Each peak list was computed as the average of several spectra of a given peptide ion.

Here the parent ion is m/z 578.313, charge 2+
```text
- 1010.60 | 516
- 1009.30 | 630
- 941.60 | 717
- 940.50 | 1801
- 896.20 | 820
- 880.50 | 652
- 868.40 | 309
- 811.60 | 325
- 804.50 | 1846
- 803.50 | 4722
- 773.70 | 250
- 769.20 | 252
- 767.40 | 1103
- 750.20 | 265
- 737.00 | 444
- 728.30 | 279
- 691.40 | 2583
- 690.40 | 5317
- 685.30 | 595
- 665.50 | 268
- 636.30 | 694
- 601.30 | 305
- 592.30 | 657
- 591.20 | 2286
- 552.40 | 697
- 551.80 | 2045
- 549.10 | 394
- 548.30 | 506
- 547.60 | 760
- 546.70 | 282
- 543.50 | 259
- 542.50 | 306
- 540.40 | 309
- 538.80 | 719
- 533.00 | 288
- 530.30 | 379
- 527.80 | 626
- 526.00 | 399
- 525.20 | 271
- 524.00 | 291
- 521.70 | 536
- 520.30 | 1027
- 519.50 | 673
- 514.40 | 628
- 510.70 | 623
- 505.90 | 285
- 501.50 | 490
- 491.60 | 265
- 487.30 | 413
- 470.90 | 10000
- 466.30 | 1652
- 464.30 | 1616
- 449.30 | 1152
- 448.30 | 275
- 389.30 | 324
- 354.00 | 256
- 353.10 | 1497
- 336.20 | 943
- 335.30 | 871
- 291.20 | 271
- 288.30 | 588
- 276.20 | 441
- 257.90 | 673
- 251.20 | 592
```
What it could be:
* TNHLVAMIEK (99%)
Modified residues: none | Share of listed intensity explained: 67% | Cleavages seen: 8 of 9 | Source protein: Bifunctional aspartokinase/homoserine dehydrogenase 1 (thrA, P00561) | Taxon: Escherichia coli | Order not shown by the fragments: E9-K10
What each peak is: y2 (276.20), y3 (389.30), y4 (520.30), y5 (591.20), y6 (690.40), y7 (803.50), y8 (940.50), y8^2+ (470.90), y9^2+ (527.80), b3 (353.10), b4 (466.30), b6 (636.30), b7 (767.40), b8 (880.50), b3-H2O (335.30), b3-NH3 (336.20), b4-H2O (448.30), b4-NH3 (449.30), b5-NH3 (548.30), b3 iso1 (354.00), y5 iso1 (592.30), y6 iso1 (691.40), y7 iso1 (804.50), y8 iso1 (941.60)

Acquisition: Sample species: Escherichia coli. Dissociation method: CID. Fragment m/z values are accurate only to about 0.5.